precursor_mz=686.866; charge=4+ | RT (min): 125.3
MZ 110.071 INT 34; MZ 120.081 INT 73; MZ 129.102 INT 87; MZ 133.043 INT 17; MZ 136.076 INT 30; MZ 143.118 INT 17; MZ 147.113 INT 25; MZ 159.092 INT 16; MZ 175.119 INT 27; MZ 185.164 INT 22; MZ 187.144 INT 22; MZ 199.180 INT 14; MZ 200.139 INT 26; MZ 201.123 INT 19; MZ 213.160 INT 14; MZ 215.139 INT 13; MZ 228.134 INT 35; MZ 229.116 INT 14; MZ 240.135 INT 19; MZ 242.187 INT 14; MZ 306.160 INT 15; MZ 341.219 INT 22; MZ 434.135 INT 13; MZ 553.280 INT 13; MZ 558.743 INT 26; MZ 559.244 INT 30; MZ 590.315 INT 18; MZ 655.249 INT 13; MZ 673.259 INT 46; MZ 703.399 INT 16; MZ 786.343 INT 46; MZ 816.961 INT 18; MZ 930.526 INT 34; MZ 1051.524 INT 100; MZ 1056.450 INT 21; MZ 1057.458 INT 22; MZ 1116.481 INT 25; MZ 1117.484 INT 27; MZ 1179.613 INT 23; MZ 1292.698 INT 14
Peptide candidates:
1. SGEC[+57.0215]PAALVGGINLLLKPNTSVQFMK: 90%
Modifications: carbamidomethylation on C4
Calculated monoisotopic mass: 2743.4401 Da
Explained intensity: 65%
Bond coverage: 11 of 25
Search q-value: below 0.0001
Source protein: Fatty acid synthase (Fasn, P19096)
Position in protein: 177-202
Measured neutral mass: 2743.435 Da
Residues the ladder does not order: S1-C4, P5-A7, G10-I12, N13-L14, P18-V22, Q23-M25
Peak identities: 147.11: y1+ | 553.28: y4+ | 1051.52: y9+ | 1179.61: y10+ | 590.32: y10++ | 1292.70: y11+ | 703.40: y12++ | 816.96: y14++ | 930.53: y17++ | 434.14: b4+ | 673.26: b7+ | 786.34: b8+ | 129.10: y1-H2O+ | 655.25: b7-H2O+ | 185.16: int(LV-CO) | 200.14: int(IN-CO) | 213.16: int(LV) | 228.13: int(IN) | 240.14: int(PAA) | 242.19: int(LK) | 341.22: int(INL) | 120.08: F immonium | 133.04: C(cam) immonium

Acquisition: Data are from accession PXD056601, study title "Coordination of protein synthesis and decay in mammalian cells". The sample was prepared from Mus musculus. Digestion was done with trypsin. How were the spectra acquired? On Orbitrap Exploris 480, using HCD.